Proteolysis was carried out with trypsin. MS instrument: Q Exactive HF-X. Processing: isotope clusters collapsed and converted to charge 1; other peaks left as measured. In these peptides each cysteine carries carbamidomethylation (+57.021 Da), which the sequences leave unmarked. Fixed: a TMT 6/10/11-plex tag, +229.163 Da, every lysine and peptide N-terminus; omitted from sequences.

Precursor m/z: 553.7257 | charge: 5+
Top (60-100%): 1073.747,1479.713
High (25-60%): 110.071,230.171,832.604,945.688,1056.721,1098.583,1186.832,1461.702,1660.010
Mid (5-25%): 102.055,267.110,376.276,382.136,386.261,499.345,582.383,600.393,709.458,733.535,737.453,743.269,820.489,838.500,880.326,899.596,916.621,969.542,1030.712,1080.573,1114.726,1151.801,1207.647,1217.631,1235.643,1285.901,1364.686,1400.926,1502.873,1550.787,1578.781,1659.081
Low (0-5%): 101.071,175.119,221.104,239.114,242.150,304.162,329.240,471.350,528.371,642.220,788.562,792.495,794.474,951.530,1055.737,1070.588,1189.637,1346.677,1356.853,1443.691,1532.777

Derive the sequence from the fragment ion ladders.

The neutral mass of the precursor (m/z 553.7257, 5+) is 2763.592 Da.

y ladder from the C-terminus, baseline water + proton = 19.018:
y1 376.276: +357.258 = K(+229.16)
y2 733.535: +357.259 = K(+229.16)
y3 832.604: +99.069 = V
y4 945.688: +113.084 = L/I
y5 1073.747: +128.059 = Q
y6 1186.832: +113.085 = L/I
y7 1285.901: +99.069 = V
y8 1400.926: +115.025 = D
Interval from the last y ion to the full peptide (MH+): 1363.67 = a gap, not read here

b-ion series, N-terminus onward, starting at 1.007 (a proton):
b1 329.240: +328.233 = V with the terminal +229.16
b2 386.261: +57.021 = G
b3 499.345: +113.084 = L/I
b4 600.393: +101.048 = T
b5 737.453: +137.060 = H
b6 838.500: +101.047 = T
b7 969.542: +131.042 = M
b8 1098.583: +129.041 = E
b9 1235.643: +137.060 = H
b10 1364.686: +129.043 = E
b11 1479.713: +115.027 = D
b12 1578.781: +99.068 = V

Matched to VGLTHTMEHEDVIQIVKK, 2763.593 Da calc. Caveat: nothing in these steps tells L from I.

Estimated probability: 0.99
Fragment matches: [(101.07, "imm(Q)"), (102.06, "imm(E)"), (110.07, "imm(H)"), (221.10, "internal-TH-18"), (230.17, "intact tag"), (239.11, "internal-TH"), (242.15, "internal-IQ"), (267.11, "internal-EH"), (329.24, "b1"), (376.28, "y1"), (382.14, "internal-HED"), (386.26, "b2"), (471.35, "a3"), (499.35, "b3"), (582.38, "b4-18"), (600.39, "b4"), (709.46, "a5"), (733.54, "y2"), (737.45, "b5"), (820.49, "b6-18"), (832.60, "y3"), (838.50, "b6"), (945.69, "y4"), (951.53, "b7-18"), (969.54, "b7"), (1056.72, "y5-17"), (1070.59, "a8"), (1073.75, "y5"), (1080.57, "b8-18"), (1098.58, "b8"), (1186.83, "y6"), (1207.65, "a9"), (1217.63, "b9-18"), (1235.64, "b9"), (1285.90, "y7"), (1346.68, "b10-18"), (1364.69, "b10"), (1400.93, "y8"), (1461.70, "b11-18"), (1479.71, "b11"), (1550.79, "a12"), (1578.78, "b12")]